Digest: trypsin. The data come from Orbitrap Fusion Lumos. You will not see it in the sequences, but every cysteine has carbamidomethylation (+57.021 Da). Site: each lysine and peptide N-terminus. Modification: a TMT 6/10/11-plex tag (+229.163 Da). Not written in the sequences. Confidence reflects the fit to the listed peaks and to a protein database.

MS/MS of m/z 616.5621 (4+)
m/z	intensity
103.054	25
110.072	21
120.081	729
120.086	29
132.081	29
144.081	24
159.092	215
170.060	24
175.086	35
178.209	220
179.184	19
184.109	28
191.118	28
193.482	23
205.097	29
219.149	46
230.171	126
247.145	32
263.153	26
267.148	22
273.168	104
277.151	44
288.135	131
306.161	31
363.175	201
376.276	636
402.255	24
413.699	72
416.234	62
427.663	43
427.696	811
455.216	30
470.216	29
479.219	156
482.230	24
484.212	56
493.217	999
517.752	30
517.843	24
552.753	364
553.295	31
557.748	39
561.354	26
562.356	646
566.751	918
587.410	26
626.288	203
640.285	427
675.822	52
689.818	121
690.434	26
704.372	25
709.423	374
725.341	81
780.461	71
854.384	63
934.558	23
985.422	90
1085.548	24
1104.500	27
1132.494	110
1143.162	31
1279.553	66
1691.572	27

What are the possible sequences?
ADHGDEMFFVFGTAFWK (prob. 0.99)

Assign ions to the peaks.
y1 +K = 376.276, y2 +W = 562.356, y3 +F = 709.423, y4 +A = 780.461, b2 +AD = 416.234, b3 +H = 553.295, b3^2 = 277.151, b5 +GD = 725.341, b5^2 = 363.175, b6 +E = 854.384, b6^2 = 427.696, b7 +M = 985.422, b7^2 = 493.217, b8 +F = 1132.494, b8^2 = 566.751, b9 +F = 1279.553, b9^2 = 640.285, b10^2 +V = 689.818, y2-NH3^2 = 273.168, b7-H2O^2 = 484.212, b8-H2O^2 = 557.748, a8 = 1104.500, FG internal = 205.097, FV-CO internal = 219.149, FV internal = 247.145, imm. H = 110.072, imm. F = 120.081, imm. W = 159.092, intact tag = 230.171